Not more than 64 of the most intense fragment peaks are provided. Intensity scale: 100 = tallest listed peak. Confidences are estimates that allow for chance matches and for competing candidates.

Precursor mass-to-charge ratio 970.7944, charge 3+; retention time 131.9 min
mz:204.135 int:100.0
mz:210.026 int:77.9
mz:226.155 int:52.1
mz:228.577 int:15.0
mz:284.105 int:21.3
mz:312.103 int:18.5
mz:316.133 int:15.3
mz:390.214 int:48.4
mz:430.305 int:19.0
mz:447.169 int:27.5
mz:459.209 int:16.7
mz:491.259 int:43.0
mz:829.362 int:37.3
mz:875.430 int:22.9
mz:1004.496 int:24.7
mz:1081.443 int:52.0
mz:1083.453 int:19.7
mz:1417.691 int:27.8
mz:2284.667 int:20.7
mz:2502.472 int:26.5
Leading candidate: C(+39.99)PAYPKEHDQREIWLEPTWTWGK
Conf.: 40%
Neutral mass: 2909.361 Da
Identified fragments: y2 (204.135) | y3 (390.214) | y4 (491.259) | y7 (875.430) | y8 (1004.496) | b3 (312.103) | b7 (829.362) | b9 (1081.443) | a3 (284.105) | int. PK (226.155)

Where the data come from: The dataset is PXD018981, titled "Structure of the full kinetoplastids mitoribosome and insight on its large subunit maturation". Organisms in this study: Leishmania tarentolae and Trypanosoma cruzi cruzi. The enzyme used for digestion was trypsin. For these measurements the instrument was Q Exactive.